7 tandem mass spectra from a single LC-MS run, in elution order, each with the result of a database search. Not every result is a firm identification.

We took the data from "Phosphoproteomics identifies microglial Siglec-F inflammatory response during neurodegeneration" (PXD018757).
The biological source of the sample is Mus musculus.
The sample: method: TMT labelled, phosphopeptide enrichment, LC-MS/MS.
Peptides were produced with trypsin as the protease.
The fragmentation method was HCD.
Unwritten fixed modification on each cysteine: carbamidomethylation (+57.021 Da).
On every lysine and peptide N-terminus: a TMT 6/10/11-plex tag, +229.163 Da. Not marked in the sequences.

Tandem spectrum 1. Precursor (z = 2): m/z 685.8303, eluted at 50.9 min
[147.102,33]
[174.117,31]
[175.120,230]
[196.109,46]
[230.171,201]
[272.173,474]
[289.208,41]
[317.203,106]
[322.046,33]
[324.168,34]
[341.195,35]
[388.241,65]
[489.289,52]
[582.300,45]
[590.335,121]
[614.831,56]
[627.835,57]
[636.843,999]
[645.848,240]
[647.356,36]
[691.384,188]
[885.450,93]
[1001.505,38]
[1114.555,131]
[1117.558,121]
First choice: SATTTPSGS(+79.97)PR, 0.98
Molecular formula: C50[13C]4H93N15[15N]O23P | Calculated mass: 1369.6442 Da | Error: +1.4 ppm | Explained intensity: 77% | Residues the ladder does not order: P6-S9
Labelled peaks:
mz,ion
175.120,y1+
272.173,y2+
317.203,b1+
388.241,b2+
489.289,b3+
590.335,b4+
691.384,b5+
341.195,y3-H3PO4+
582.300,y6-H3PO4+
885.450,y9-H3PO4+
1001.505,b9-H3PO4+
289.208,a1+
636.843,p-H3PO4++
230.171,cleaved tag

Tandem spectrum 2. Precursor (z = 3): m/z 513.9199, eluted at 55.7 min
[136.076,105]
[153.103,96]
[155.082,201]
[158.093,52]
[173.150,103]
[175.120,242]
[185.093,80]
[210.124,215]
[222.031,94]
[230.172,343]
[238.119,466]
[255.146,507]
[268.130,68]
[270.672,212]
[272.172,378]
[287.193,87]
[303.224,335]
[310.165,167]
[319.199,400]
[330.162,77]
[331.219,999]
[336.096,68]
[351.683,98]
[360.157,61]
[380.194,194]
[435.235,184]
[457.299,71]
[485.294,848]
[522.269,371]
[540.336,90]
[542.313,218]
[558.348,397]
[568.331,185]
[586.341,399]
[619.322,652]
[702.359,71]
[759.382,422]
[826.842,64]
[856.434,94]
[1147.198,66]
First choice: TPGTPGT(+79.97)PSYPR, 0.99
Molecular formula: C62[13C]4H104N16[15N]O23P | Calculated mass: 1538.7333 Da | Error: +3.0 ppm | Explained intensity: 76% | Residues the ladder does not order: P2-G3, P5-T7
Labelled peaks:
mz,ion
175.120,y1+
272.172,y2+
435.235,y3+
522.269,y4+
619.322,y5+
310.165,y5++
331.219,b1+
485.294,b3+
586.341,b4+
158.093,y1-NH3+
255.146,y2-NH3+
702.359,y6-H3PO4+
351.683,y6-H3PO4++
759.382,y7-H3PO4+
380.194,y7-H3PO4++
856.434,y8-H3PO4+
568.331,b4-H2O+
303.224,a1+
457.299,a3+
558.348,a4+
155.082,PG internal
185.093,PS internal
336.096,PGT(+79.97) internal
136.076,imm(Y)
230.172,cleaved tag

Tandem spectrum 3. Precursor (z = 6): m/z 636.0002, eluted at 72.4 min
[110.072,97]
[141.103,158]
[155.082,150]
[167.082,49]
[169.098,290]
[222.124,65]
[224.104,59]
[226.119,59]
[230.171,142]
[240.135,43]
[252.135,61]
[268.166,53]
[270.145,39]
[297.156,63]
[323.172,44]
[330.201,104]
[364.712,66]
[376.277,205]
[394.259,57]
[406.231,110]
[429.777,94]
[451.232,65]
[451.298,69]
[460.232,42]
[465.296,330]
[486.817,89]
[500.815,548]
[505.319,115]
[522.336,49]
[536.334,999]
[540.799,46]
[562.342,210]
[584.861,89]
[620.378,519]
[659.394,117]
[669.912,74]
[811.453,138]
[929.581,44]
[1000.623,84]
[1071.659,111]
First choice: KAEAAAAPAVAPGPAQPGHVS(+79.97)PTPATTS(+79.97)PGEK, 0.40; else KAEAAAAPAVAPGPAQPGHVSPT(+79.97)PATTS(+79.97)PGEK, 0.20; else KAEAAAAPAVAPGPAQPGHVSPTPATT(+79.97)S(+79.97)PGEK, 0.05; else KAEAAAAPAVAPGPAQPGHVSPTPAT(+79.97)TS(+79.97)PGEK, 0.05
Labelled peaks for the leading candidate:
mz,ion
376.277,y1+
505.319,y2+
562.342,y3+
659.394,y4+
330.201,y4++
394.259,b3++
429.777,b4++
929.581,b5+
465.296,b5++
1000.623,b6+
500.815,b6++
1071.659,b7+
536.334,b7++
584.861,b8++
620.378,b9++
669.912,b10++
364.712,y5-H3PO4++
141.103,AP-CO internal
155.082,PG internal
169.098,AP internal
226.119,QP internal
240.135,AAP internal
252.135,PGP internal
268.166,PAV internal
270.145,TPA internal
297.156,PAQ internal
323.172,APGP internal
451.232,PGPAQ internal
110.072,imm(H)
230.171,cleaved tag

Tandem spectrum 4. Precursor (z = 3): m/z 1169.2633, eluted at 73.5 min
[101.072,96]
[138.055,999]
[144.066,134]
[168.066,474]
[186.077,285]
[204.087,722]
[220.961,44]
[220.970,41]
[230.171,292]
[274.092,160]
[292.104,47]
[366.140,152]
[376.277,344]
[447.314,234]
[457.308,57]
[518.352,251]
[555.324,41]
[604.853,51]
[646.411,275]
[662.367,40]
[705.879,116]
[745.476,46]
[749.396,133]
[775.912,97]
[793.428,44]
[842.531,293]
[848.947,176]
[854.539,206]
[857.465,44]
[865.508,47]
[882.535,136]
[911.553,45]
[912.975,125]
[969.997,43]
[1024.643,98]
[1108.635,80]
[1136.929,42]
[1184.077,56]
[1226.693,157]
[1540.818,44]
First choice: ARPSQLPEQSSSAQQNGSVSDIS(+79.97)PVQAAK, 0.99
Molecular formula: C138[13C]8H244N41[15N]2O54P | Calculated mass: 3504.7615 Da | Error: +1.9 ppm | Explained intensity: 51% | Residues the ladder does not order: A1-R2, P3-L6, P7-E8, Q9-S10, A13-Q14, G17-S23
Labelled peaks:
mz,ion
376.277,y1+
447.314,y2+
518.352,y3+
646.411,y4+
745.476,y5+
842.531,y6+
457.308,b2+
882.535,b6+
1108.635,b8+
662.367,b10++
705.879,b11++
749.396,b12++
848.947,b14++
912.975,b15++
969.997,b16++
911.553,y7-H3PO4+
1024.643,y8-H3PO4+
1226.693,y10-H3PO4+
865.508,b6-NH3+
775.912,b13-H2O++
1184.077,b21-NH3++
854.539,a6+
101.072,imm(Q)
230.171,cleaved tag

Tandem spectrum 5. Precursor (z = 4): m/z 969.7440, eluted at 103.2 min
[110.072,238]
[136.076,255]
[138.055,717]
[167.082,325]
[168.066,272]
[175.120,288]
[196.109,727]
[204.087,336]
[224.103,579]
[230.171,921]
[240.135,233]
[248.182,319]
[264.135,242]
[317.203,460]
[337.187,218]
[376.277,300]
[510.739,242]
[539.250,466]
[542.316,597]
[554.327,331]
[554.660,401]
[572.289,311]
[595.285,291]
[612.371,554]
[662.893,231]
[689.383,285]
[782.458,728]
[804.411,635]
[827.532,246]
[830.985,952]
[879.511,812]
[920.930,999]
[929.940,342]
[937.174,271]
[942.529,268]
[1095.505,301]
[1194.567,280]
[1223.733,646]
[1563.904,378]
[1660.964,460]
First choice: SPGAFDM(+15.99)SGVGGSLAESVGS(+79.97)PPPAATPTPTPPTRK, 0.80
Labelled peaks:
mz,ion
376.277,y1+
827.532,y5+
1223.733,y9+
612.371,y9++
662.893,y10++
1563.904,y13+
782.458,y13++
1660.964,y14+
830.985,y14++
554.327,y14+++
879.511,y15++
317.203,b1+
542.316,b4+
689.383,b5+
804.411,b6+
1095.505,b9+
1194.567,b10+
942.529,y17-H3PO4++
240.135,PAA internal
337.187,PPAA internal
230.171,cleaved tag
554.660,y14+++ isotope

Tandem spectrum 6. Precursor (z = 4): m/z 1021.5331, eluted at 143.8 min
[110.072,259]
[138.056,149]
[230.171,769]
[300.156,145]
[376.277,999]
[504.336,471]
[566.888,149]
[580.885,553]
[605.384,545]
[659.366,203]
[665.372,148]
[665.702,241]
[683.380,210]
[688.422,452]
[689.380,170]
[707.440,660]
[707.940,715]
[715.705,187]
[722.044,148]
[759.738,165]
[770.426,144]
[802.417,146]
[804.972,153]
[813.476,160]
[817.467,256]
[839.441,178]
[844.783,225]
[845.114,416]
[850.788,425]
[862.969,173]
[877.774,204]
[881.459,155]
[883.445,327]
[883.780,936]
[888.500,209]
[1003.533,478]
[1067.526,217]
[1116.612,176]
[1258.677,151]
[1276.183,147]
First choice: KKSEPSS(+79.97)PDHGSSAIEQDLAALDAEM(+15.99)TQK, 0.80; else KKSEPS(+79.97)SPDHGSSAIEQDLAALDAEM(+15.99)TQK, 0.10
Labelled peaks for the leading candidate:
mz,ion
376.277,y1+
504.336,y2+
605.384,y3+
881.459,y5+
1067.526,y7+
580.885,b4++
802.417,b16+++
883.445,b18+++
688.422,y4-CH4SO+
817.467,y5-CH4SO+
888.500,y6-CH4SO+
1003.533,y7-CH4SO+
1116.612,y8-CH4SO+
707.440,b7-H3PO4++
813.476,b9-H3PO4++
300.156,DLA internal
110.072,imm(H)
230.171,cleaved tag
707.940,b7-H3PO4++ isotope
883.780,b18+++ isotope

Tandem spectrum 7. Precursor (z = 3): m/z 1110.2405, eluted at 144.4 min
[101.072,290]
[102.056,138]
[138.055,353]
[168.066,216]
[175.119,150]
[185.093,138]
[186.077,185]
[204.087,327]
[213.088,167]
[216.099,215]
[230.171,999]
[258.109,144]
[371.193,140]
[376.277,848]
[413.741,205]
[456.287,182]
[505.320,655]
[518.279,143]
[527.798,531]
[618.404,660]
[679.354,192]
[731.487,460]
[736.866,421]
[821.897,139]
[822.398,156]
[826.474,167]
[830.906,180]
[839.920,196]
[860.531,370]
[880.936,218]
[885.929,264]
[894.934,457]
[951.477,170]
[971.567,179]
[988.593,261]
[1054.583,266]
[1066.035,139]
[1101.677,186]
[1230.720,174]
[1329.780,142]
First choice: RLSNGS(+79.97)IDSTDDTSQIVELQELLEK, 0.75; else RLS(+79.97)NGSIDSTDDTSQIVELQELLEK, 0.25
Labelled peaks for the leading candidate:
mz,ion
376.277,y1+
505.320,y2+
618.404,y3+
731.487,y4+
860.531,y5+
988.593,y6+
1101.677,y7+
1230.720,y8+
1329.780,y9+
971.567,y6-NH3+
826.474,b6-H3PO4+
413.741,b6-H3PO4++
1054.583,b8-H3PO4+
527.798,b8-H3PO4++
679.354,b11-H3PO4++
736.866,b12-H3PO4++
830.906,b14-H3PO4++
894.934,b15-H3PO4++
951.477,b16-H3PO4++
216.099,SQ internal
258.109,QE internal
371.193,ELQ internal
101.072,imm(Q)
102.056,imm(E)
230.171,cleaved tag